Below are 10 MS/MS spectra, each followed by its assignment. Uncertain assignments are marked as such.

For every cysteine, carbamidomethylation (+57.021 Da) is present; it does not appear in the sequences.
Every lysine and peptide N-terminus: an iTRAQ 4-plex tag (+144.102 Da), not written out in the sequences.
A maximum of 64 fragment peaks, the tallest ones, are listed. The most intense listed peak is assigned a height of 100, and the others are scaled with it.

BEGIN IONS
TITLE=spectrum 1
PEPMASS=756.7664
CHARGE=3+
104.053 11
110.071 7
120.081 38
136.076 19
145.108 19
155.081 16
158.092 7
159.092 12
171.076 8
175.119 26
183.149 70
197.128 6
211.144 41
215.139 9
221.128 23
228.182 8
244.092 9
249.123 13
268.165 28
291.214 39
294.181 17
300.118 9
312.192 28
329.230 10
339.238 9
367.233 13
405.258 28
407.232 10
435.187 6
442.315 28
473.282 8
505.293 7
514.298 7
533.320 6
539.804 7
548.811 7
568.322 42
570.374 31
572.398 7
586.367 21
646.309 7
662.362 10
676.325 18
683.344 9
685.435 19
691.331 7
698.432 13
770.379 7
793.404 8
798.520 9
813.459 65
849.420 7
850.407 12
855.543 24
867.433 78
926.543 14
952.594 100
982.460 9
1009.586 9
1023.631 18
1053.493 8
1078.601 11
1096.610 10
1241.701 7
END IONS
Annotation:
175.12: y1
473.28: y4
586.37: y5
685.44: y6
798.52: y7
855.54: y8
952.59: y9
1023.63: y10
1241.70: y12
329.23: b2
442.32: b3
570.37: b4
698.43: b5
813.46: b6
926.54: b7
158.09: y1-NH3
1009.59: b8-H2O
1096.61: b9-H2O
268.17: internal PGL
367.23: internal PGLV
104.05: M immonium
145.11: intact tag
Peptide: LALQQDLTSMAPGLVIQAVR
Estimated confidence: very high, 99%
Elemental formula: C97[13C]3H174N27[15N]O29S; Calculated mass: 2267.2793 Da; Source protein: Erlin-2 (Erlin2, Q8BFZ9); Location: 150-169; Taxon: Mus musculus

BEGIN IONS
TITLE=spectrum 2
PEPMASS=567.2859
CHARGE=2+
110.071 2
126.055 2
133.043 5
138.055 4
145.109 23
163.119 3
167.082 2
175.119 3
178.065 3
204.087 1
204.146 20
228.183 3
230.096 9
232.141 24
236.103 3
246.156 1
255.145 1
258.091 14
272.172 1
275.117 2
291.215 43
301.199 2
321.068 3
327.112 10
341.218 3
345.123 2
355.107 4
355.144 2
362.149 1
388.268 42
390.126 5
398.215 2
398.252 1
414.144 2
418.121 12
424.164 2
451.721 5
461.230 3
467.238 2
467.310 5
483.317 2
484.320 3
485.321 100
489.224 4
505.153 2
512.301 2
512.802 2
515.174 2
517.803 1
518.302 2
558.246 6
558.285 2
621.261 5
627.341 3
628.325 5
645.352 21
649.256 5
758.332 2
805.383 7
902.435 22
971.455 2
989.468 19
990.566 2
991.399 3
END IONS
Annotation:
291.22: y1
388.27: y2
485.32: y3
645.35: y4
805.38: y5
902.44: y6
451.72: y6(2+)
232.14: b1
489.22: b3
649.26: b4
467.31: y3-H2O
627.34: y4-H2O
628.33: y4-NH3
204.15: a1
301.20: a2
461.23: a3
621.26: a4
558.29: parent-H2O(2+)
230.10: internal PC-CO
258.09: internal PC
321.07: internal CC
355.14: internal CPP
418.12: internal PCC
515.17: internal PCCP
133.04: C(cam) immonium
145.11: intact tag
Peptide: SPCCPPK
Estimated confidence: very high, 99%
Elemental formula: C42[13C]6H80N12[15N]2O13S2; Calculated mass: 1132.5613 Da; Source protein: Sperm mitochondrial-associated cysteine-rich protein (Smcp, P15265); Taxon: Mus musculus

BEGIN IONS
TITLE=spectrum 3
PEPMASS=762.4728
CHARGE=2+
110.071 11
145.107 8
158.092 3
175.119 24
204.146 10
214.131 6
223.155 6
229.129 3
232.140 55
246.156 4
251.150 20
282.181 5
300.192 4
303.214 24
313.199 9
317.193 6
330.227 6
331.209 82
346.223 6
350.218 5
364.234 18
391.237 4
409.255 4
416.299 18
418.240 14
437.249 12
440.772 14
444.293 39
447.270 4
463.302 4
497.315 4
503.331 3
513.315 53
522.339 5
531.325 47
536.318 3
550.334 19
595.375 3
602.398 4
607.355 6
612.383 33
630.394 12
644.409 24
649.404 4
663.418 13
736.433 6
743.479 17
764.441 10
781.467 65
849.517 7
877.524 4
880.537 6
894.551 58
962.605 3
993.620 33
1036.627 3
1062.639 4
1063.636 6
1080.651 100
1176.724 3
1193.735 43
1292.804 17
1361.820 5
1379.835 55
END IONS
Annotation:
175.12: y1
246.16: y2
317.19: y3
418.24: y4
644.41: y6
781.47: y7
391.24: y7(2+)
894.55: y8
1080.65: y10
1193.74: y11
1292.80: y12
232.14: b1
331.21: b2
444.29: b3
531.33: b4
630.39: b5
743.48: b6
880.54: b7
440.77: b7(2+)
993.62: b8
497.32: b8(2+)
158.09: y1-NH3
229.13: y2-NH3
764.44: y7-NH3
877.52: y8-NH3
1062.64: y10-H2O
313.20: b2-H2O
513.32: b4-H2O
612.38: b5-H2O
595.38: b10-H2O(2+)
204.15: a1
303.21: a2
416.30: a3
503.33: a4
602.40: a5
223.16: internal IH-CO
251.15: internal IH
282.18: internal VIS-H2O
300.19: internal VIS
350.22: internal VIH
364.23: internal IHL
437.25: internal SVIH
463.30: internal VIHL
110.07: H immonium
Peptide: SVISVIHLITAAR
Estimated confidence: very high, 99%
Elemental formula: C66[13C]3H122N19[15N]O18; Calculated mass: 1522.9317 Da; Source protein: CDP-diacylglycerol--inositol 3-phosphatidyltransferase (Cdipt, Q8VDP6); Location: 187-199; Taxon: Mus musculus

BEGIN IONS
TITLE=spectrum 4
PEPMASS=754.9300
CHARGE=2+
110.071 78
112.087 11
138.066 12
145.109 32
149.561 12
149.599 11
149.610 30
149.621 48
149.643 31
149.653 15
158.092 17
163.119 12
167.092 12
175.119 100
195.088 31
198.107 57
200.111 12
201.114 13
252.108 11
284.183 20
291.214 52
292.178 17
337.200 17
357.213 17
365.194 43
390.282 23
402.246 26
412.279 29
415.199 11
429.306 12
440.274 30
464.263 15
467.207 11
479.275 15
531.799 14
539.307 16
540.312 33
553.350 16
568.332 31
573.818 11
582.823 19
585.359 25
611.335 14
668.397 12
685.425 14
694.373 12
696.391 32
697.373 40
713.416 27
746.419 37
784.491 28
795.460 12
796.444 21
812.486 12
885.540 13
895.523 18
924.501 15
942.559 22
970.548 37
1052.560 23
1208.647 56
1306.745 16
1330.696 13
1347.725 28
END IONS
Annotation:
175.12: y1
402.25: y4
539.31: y5
697.37: y7
796.44: y8
924.50: y9
1052.56: y10
1208.65: y12
585.36: b4
713.42: b5
812.49: b6
970.55: b8
582.82: b10(2+)
611.34: b11(2+)
158.09: y1-NH3
440.27: b3-NH3
568.33: b4-NH3
696.39: b5-NH3
795.46: b6-NH3
895.52: b7-H2O
573.82: b10-H2O(2+)
429.31: a3
685.43: a5
784.49: a6
942.56: a8
746.42: parent-NH3(2+)
167.09: internal GH-CO
195.09: internal GH
252.11: internal GHG
365.19: internal HGGL
110.07: H immonium
112.09: R-NH3 immonium
145.11: intact tag
Peptide: RGVQQVTGHGGLR
Estimated confidence: very high, 99%
Elemental formula: C60[13C]3H109N24[15N]O18; Calculated mass: 1507.8453 Da; Source protein: NADH dehydrogenase [ubiquinone] 1 alpha subcomplex subunit 12 (Ndufa12, Q7TMF3); Location: 9-21; Taxon: Mus musculus

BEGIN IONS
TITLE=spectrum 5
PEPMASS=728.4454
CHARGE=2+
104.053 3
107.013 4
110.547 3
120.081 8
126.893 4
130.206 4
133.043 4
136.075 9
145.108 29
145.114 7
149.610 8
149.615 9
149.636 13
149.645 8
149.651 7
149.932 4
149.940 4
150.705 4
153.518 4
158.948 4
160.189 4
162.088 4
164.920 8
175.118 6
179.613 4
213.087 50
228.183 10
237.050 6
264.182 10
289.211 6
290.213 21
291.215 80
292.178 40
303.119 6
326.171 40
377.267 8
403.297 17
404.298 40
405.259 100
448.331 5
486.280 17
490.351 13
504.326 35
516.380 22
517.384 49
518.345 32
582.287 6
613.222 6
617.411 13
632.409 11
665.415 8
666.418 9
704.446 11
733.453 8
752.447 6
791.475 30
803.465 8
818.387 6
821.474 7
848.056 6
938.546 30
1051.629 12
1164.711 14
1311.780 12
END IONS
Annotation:
291.22: y1
504.33: y3
617.41: y4
704.45: y5
791.48: y6
938.55: y7
1164.71: y9
292.18: b1
405.26: b2
518.35: b3
665.42: b4
752.45: b5
1051.63: b8
821.47: b6-H2O
264.18: a1
377.27: a2
490.35: a3
120.08: F immonium
145.11: intact tag
Peptide: FLLFSSLVNK
Estimated confidence: very high, 99%
Elemental formula: C65[13C]6H114N14[15N]2O16; Calculated mass: 1454.8741 Da; Source protein: BOS complex subunit NOMO1 (Nomo1, Q6GQT9); Location: 227-236; Taxon: Mus musculus

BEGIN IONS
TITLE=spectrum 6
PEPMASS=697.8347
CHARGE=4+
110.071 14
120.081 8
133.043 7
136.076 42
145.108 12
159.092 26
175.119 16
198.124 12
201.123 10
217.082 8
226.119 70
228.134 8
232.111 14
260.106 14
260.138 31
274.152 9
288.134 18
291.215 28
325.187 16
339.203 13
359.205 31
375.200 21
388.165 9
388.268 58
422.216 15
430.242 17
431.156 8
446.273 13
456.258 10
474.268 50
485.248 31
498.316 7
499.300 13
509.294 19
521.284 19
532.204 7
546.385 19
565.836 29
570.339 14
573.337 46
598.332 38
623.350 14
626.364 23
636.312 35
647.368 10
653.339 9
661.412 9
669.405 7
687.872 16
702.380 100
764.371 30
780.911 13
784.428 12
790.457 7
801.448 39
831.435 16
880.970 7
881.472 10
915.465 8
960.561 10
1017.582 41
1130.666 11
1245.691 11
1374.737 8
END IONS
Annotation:
291.22: y1
388.27: y2
647.37: y4
784.43: y5
915.47: y6
422.22: b2
521.28: b3
636.31: b4
764.37: b5
498.32: y3-H2O
499.30: y3-NH3
388.17: internal CVQ
110.07: H immonium
133.04: C(cam) immonium
136.08: Y immonium
145.11: intact tag
Peptide: NYVDQYSEVCVQMLMHMQPK
Estimated confidence: high, 90%
Elemental formula: C115[13C]6H190N30[15N]2O35S4; Calculated mass: 2787.3096 Da; Source protein: Prosaposin (Psap, Q8BFQ1); Location: 242-261; Taxon: Mus musculus

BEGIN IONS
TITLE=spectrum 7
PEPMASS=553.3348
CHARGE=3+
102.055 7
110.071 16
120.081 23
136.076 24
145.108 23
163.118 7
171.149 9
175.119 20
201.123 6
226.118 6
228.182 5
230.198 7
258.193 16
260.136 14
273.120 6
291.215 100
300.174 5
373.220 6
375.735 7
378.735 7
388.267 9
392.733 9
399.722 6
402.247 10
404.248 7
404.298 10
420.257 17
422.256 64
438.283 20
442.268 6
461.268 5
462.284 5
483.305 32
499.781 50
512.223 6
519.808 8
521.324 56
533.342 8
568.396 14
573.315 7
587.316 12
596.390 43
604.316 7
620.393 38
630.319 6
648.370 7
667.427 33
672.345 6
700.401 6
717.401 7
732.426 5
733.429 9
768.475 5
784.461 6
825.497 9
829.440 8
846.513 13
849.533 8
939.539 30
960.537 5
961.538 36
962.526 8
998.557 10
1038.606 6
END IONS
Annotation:
291.22: y1
422.26: y2
521.32: y3
620.39: y4
258.19: b1
483.31: b4
596.39: b5
667.43: b6
768.48: b7
825.50: b8
939.54: b9
1038.61: b10
404.25: y2-H2O
230.20: a1
568.40: a5
226.12: internal GPA
273.12: internal TGN
145.11: intact tag
Peptide: LGPALATGNVVVMK
Estimated confidence: very high, 99%
Elemental formula: C69[13C]6H132N18[15N]2O19S; Calculated mass: 1656.9840 Da; Source protein: Aldehyde dehydrogenase, mitochondrial (Aldh2, P47738); Location: 198-211; Taxon: Mus musculus

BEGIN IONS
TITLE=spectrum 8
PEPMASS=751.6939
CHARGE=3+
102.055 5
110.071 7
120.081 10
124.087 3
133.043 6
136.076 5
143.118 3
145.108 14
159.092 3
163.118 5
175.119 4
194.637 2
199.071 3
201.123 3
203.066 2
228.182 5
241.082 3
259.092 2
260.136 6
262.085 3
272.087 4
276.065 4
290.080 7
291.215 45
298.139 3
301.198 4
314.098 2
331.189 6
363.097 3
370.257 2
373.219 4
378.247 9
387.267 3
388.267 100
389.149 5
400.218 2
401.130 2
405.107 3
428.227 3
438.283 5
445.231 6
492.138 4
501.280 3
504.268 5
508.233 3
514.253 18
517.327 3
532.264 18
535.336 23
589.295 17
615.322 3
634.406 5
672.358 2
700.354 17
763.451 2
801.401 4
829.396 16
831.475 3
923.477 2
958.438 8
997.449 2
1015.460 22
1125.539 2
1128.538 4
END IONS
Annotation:
291.22: y1
388.27: y2
194.64: y2(2+)
535.34: y3
634.41: y4
763.45: y5
923.48: y6
1125.54: y8
331.19: b1
445.23: b2
532.26: b3
700.35: b5
829.40: b6
958.44: b7
1015.46: b8
1128.54: b9
370.26: y2-H2O
517.33: y3-H2O
373.22: y5-H2O(2+)
514.25: b3-H2O
997.45: b8-H2O
504.27: a3
672.36: a5
801.40: a6
201.12: internal LS
203.07: internal SD
241.08: internal EE-H2O
259.09: internal EE
262.09: internal CE-CO
276.07: internal DC
290.08: internal CE
298.14: internal PAE
363.10: internal SDC
389.15: internal CEV
405.11: internal DCE
492.14: internal SDCE
102.06: E immonium
120.08: F immonium
133.04: C(cam) immonium
159.09: W immonium
145.11: intact tag
Peptide: WNSPAEEGLSDCEVFPK
Estimated confidence: very high, 99%
Elemental formula: C94[13C]6H149N23[15N]2O32S; Calculated mass: 2252.0663 Da; Source protein: Heat shock 70 kDa protein 4 (Hspa4, Q61316); Location: 406-422; Taxon: Mus musculus

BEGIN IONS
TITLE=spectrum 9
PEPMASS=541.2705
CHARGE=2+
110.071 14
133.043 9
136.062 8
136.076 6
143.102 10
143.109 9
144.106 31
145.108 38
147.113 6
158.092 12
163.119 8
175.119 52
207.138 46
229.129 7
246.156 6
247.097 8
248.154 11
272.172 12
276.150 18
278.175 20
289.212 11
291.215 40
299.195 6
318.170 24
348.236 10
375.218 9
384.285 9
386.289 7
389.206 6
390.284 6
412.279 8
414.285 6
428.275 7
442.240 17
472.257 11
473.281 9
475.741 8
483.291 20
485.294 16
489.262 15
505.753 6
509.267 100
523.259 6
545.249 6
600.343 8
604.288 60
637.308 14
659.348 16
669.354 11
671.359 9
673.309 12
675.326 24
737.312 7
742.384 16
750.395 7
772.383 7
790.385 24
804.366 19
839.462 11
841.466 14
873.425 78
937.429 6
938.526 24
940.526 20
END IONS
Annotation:
175.12: y1
246.16: y2
473.28: y4
659.35: y6
790.39: y7
737.31: b5
158.09: y1-NH3
229.13: y2-NH3
772.38: y7-H2O
545.25: b4-CH4SO
673.31: b5-CH4SO
509.27: parent-CH4SO(2+)
145.11: intact tag
Peptide: M(ox)MGEQVAR
Estimated confidence: low, 60%
Other candidates: MM(ox)GEQVAR (very low, 30%)
Too few site-determining ions to place the modification firmly.
Source protein: Prostaglandin reductase 1 (Ptgr1, Q91YR9); Location: 63-70; Taxon: Mus musculus

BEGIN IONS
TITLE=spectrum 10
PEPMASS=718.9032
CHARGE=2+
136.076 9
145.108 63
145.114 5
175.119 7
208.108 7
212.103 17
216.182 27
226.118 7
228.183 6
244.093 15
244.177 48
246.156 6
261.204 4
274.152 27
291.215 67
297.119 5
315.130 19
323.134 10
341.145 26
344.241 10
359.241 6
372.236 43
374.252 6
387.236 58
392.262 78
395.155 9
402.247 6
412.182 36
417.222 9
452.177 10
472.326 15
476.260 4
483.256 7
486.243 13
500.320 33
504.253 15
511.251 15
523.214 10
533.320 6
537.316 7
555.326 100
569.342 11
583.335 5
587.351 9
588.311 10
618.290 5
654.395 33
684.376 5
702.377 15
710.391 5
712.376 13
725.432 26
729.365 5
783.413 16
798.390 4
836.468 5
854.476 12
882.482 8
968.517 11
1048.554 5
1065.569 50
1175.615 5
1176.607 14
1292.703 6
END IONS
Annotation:
291.22: y1
392.26: y2
555.33: y3
654.40: y4
725.43: y5
854.48: y6
968.52: y7
1065.57: y8
244.18: b1
372.24: b2
583.34: b4
712.38: b5
783.41: b6
882.48: b7
374.25: y2-H2O
537.32: y3-H2O
836.47: y6-H2O
1175.62: y9-H2O
1176.61: y9-NH3
588.31: y9-H2O(2+)
216.18: a1
344.24: a2
684.38: a5
710.39: parent-NH3(2+)
212.10: internal PN
226.12: internal QP
244.09: internal NE
297.12: internal NEA-H2O
315.13: internal NEA
323.13: internal PNE-H2O
341.15: internal PNE
412.18: internal PNEA
511.25: internal PNEAV
136.08: Y immonium
145.11: intact tag
Peptide: VQPNEAVYTK
Estimated confidence: very high, 99%
Elemental formula: C59[13C]6H105N15[15N]2O19; Calculated mass: 1435.7915 Da; Source protein: Glucose-6-phosphate 1-dehydrogenase X (G6pdx, Q00612); Location: 394-403; Taxon: Mus musculus

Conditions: Source species: Mus musculus. Recorded for this sample: material: sperm; itraq mix: Cmtm4 knockout and wild type. The peptides result from digestion with trypsin. Instrument used: Q Exactive.